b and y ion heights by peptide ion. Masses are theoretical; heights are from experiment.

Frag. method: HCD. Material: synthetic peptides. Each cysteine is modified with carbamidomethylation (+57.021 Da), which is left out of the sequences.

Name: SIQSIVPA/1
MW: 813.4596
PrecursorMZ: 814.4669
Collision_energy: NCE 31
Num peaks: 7
187.1077 41 y2+
201.1234 47 b2+
286.1761 18 y3+
329.1819 100 b3+
416.2140 90 b4+
529.2980 22 b5+
628.3665 10 b6+

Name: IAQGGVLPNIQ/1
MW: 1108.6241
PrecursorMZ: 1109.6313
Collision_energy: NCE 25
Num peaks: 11
313.1870 5 b3+
427.2299 5 b5+
471.2562 99 y4+
526.2984 63 b6+
584.3402 44 y5+
639.3824 100 b7+
736.4352 4 b8+
797.4516 7 y8+
850.4781 16 b9+
925.5101 8 y9+
963.5622 50 b10+

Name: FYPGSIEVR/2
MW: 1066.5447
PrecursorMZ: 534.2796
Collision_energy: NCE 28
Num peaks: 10
175.1190 1 y1+
274.1874 5 y2+
311.1390 7 b2+
379.2138 100 y7++
403.2299 1 y3+
460.7455 2 y8++
516.3140 1 y4+
603.3461 4 y5+
660.3675 10 y6+
757.4203 51 y7+

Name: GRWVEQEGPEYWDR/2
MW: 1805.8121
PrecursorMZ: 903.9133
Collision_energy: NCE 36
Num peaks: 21
175.1190 100 y1+
214.1299 26 b2+
290.1459 9 y2+
400.2092 6 b3+
476.2252 11 y3+
499.2776 9 b4+
628.3202 26 b5+
639.2885 31 y4+
756.3787 11 b6+
865.3839 14 y6+
885.4213 26 b7+
922.4053 63 y7+
942.4428 20 b8+
1051.4480 17 y8+
1168.5382 43 b10+
1179.5065 20 y9+
1308.5491 23 y10+
1331.6014 11 b11+
1407.6176 9 y11+
1593.6969 9 y12+
1632.7078 14 b13+